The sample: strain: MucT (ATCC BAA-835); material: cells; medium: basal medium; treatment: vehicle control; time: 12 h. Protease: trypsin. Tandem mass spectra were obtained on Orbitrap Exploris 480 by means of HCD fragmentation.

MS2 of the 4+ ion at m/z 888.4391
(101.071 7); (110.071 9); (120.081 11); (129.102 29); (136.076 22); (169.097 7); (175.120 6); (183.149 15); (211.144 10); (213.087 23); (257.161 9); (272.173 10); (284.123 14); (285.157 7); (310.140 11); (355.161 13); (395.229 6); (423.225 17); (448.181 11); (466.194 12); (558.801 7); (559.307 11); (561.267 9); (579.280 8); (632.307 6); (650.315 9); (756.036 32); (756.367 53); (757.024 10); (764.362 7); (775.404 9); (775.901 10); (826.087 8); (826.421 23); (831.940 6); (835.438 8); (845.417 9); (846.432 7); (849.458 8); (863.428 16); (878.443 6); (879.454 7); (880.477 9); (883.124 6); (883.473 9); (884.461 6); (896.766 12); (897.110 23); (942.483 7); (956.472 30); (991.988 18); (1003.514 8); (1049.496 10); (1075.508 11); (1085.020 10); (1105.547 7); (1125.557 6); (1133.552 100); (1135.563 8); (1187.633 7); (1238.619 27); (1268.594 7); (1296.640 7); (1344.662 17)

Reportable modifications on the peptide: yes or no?
Nope.

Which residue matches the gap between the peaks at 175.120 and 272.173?
The gap comes to 97.053. The residue that fits is proline (P), residue mass 97.053.

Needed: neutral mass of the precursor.
By the relation M = (m/z − 1.00728) × 4, M is 3549.727 Da.

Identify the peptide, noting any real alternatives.
SGSYALAGGVPDPLPADAPGFVKDYYDYYKTPR
Conf.: 99%

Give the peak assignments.
120.081: imm(F); 136.076: imm(Y); 169.097: PA internal; 175.120: y(1); 183.149: PL-CO internal; 211.144: PL internal; 213.087: PD internal; 272.173: y(2); 284.123: PAD internal; 285.157: AGGV internal; 310.140: PDP internal; 355.161: PADA internal; 423.225: PDPL internal; 448.181: b(5)-H2O; 466.194: b(5); 561.267: b(6)-H2O; 579.280: b(6); 632.307: b(7)-H2O; 650.315: b(7); 756.036: y(19)+++; 756.367: y(11)++; 764.362: b(9); 826.087: y(21)+++; 826.421: y(21)+++ isotope; 835.438: a(10); 845.417: b(10)-H2O; 863.428: b(10); 896.766: y(23)+++; 942.483: y(7); 956.472: y(15)++; 991.988: y(16)++; 1049.496: y(17)++; 1075.508: b(12); 1085.020: y(18)++; 1105.547: y(8); 1133.552: y(19)++; 1238.619: y(21)++; 1268.594: y(9); 1296.640: b(26)-NH3++; 1344.662: y(23)++